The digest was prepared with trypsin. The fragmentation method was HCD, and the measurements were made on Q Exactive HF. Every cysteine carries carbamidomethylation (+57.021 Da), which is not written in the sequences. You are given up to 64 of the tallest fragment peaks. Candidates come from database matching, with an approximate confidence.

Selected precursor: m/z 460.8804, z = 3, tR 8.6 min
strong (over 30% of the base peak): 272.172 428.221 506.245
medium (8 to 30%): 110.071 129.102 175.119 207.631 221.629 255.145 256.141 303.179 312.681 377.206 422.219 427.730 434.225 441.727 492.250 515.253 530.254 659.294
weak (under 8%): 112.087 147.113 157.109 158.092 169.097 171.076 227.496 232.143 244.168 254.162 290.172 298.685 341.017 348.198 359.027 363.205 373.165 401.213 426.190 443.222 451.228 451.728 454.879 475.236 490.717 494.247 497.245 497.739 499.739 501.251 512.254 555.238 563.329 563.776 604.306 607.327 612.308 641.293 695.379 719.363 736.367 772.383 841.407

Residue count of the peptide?
Number of residues: 10.

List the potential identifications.
RRES[Phospho]LEEEPR
Confidence in the match: 0.99

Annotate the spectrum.
y1 (175.119), y2 (272.172), y3 (401.213), y4 (530.254), y5 (659.294), y6 (772.383), b2++ (157.109), b3++ (221.629), b6++ (426.190), b7++ (490.717), b8++ (555.238), y1-NH3 (158.092), y2-H2O (254.162), y2-NH3 (255.145), y4-H2O (512.254), y5-H2O (641.293), y7-H3PO4 (841.407), y9-H3PO4++ (563.776), b4-H3PO4++ (256.141), b5-H3PO4++ (312.681), b6-H3PO4++ (377.206), b7-H3PO4++ (441.727), b8-H3PO4++ (506.245), precursor-H3PO4+++ (428.221), precursor-H2O+++ (454.879), Imm-R-NH3 (112.087)

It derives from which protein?
Epidermal growth factor receptor kinase substrate 8-like protein 2 (EPS8L2, G5E5T1), residues 375 to 384.

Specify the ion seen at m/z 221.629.
What appears at m/z 221.629 is b3++, namely the first 3 residues (RRE), charge 2+.